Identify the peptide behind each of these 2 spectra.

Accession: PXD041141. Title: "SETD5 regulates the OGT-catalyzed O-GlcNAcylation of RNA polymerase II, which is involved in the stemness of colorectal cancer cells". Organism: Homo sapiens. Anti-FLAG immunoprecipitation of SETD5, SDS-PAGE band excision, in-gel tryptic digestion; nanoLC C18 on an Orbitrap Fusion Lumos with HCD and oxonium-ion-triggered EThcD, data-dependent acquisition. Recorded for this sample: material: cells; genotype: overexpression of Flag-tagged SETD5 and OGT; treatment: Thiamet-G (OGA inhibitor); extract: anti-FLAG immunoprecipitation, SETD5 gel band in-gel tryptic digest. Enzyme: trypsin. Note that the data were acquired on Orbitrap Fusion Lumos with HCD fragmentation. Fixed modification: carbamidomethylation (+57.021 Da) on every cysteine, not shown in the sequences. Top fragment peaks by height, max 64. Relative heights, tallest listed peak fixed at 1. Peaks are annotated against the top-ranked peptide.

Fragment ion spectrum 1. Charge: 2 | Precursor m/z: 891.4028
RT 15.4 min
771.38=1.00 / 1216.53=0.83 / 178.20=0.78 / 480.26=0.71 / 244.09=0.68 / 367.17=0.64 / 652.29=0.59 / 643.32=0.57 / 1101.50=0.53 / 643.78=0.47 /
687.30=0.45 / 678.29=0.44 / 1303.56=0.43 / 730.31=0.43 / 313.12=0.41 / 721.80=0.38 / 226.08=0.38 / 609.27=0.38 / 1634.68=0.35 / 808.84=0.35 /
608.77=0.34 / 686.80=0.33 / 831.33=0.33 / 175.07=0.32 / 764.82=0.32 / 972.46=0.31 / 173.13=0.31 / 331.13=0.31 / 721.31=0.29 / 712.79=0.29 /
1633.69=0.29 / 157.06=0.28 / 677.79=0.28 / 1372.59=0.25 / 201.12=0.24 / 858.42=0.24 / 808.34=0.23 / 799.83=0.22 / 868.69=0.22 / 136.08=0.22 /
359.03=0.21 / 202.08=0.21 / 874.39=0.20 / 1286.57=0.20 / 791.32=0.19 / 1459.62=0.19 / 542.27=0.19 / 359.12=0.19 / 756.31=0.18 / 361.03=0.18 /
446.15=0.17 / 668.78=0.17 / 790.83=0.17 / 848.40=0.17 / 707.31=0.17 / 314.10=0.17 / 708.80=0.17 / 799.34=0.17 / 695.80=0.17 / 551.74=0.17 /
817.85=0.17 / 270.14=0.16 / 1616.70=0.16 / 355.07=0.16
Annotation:
ion	m/z
b3 +TQH	367.17
b4 +L	480.26
b5 +Y	643.32
b6 +Q	771.38
b7 +S	858.42
b8 +N	972.46
b9 +E	1101.50
y2-H2O	201.12
b12-NH3	1372.59
b12-NH3^2	686.80
b13-NH3	1459.62
b13-NH3^2	730.31
b15-NH3	1633.69
int(SNE-H2O)	313.12
int(SNE)	331.13
int(QHLY)	542.27
imm. Y	136.08
b12-NH3^2 M+1	687.30
Peptide candidates:
* TQHLYQSNENSSSSSI 85%
* other 15%
Calculated monoisotopic mass: 1780.7864 Da | Precursor error: +2.6 ppm | Cleavages seen: 7 of 15

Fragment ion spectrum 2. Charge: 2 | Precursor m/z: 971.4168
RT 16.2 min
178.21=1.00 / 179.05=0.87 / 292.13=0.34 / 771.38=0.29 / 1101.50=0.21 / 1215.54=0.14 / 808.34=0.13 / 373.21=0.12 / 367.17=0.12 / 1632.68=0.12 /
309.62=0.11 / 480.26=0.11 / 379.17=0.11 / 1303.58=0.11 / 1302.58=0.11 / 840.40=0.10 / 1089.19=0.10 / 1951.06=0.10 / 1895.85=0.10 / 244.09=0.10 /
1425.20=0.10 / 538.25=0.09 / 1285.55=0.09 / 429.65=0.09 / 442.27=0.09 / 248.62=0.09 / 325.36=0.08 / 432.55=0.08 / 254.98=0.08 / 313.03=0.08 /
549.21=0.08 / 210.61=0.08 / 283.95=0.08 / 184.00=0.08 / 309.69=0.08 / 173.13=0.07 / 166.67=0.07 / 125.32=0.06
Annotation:
ion	m/z
y1 +C	179.05
y2 +I	292.13
y3 +S	379.17
b3 +TQH	367.17
b4 +L	480.26
b6 +YQ	771.38
b9 +SNE	1101.50
b10 +N	1215.54
b11 +S	1302.58
b7-H2O	840.40
b11-NH3	1285.55
b15-H2O	1632.68
int(NE)	244.09
b11 M+1	1303.58
Peptide candidates:
* TQHLYQSNENSSSSSIC 99%
Calculated monoisotopic mass: 1940.8170 Da | Precursor error: +1.0 ppm | Cleavages seen: 9 of 16